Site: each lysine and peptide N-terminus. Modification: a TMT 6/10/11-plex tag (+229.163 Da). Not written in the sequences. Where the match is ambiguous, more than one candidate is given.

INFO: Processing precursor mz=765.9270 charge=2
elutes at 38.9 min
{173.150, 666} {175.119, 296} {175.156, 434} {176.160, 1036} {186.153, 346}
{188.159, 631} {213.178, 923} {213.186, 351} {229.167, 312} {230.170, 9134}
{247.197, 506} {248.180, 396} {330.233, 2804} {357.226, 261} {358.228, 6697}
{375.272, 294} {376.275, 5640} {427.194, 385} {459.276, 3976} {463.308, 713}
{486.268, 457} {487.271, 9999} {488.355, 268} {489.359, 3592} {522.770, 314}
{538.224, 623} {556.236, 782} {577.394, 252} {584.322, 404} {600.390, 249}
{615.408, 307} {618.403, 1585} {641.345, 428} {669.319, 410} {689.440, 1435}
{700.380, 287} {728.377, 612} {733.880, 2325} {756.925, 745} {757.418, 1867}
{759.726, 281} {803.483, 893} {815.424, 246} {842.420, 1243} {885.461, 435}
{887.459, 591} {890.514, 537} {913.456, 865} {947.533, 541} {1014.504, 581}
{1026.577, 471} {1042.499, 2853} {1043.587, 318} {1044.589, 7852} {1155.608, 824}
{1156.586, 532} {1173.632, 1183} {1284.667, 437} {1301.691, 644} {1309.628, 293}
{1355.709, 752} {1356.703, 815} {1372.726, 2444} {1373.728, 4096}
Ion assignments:
- y1, 376.275
- y2, 489.359
- y3, 618.403
- y4, 689.440
- y5, 803.483
- y6, 890.514
- y7, 947.533
- y8, 1044.589
- y9, 1173.632
- b1, 358.228
- b2, 487.271
- b3, 584.322
- b4, 641.345
- b5, 728.377
- b6, 842.420
- b7, 913.456
- b8, 1042.499
- y3-H2O, 600.390
- y8-H2O, 1026.577
- a1, 330.233
- a2, 459.276
- a5, 700.380
- a7, 885.461
- a8, 1014.504
- prec-H2O(2+), 756.925
- prec-NH3(2+), 757.418
- int. PGSNA, 427.194
- int. PGSNAE, 556.236
- cleaved tag, 230.170
Rank 1: QEPGSNAEIK
Chance of being right: 99%
Formula: C60[13C]8H113N15[15N]2O22; Theoretical neutral mass: 1529.8455 Da; Bond coverage: 9 of 9; Precursor neutral mass: 1529.839 Da

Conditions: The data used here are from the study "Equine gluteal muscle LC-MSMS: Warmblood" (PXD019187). The sample material stems from Equus caballus. Conditions of this sample: strain: Warmblood; material: gluteus medius muscle; mixed groups: myofibrillar myopathy and control horses in one TMT10 set; extract: RIPA buffer protein extract, tryptic peptides. Protein digestion was performed with trypsin. Instrument: Q Exactive HF.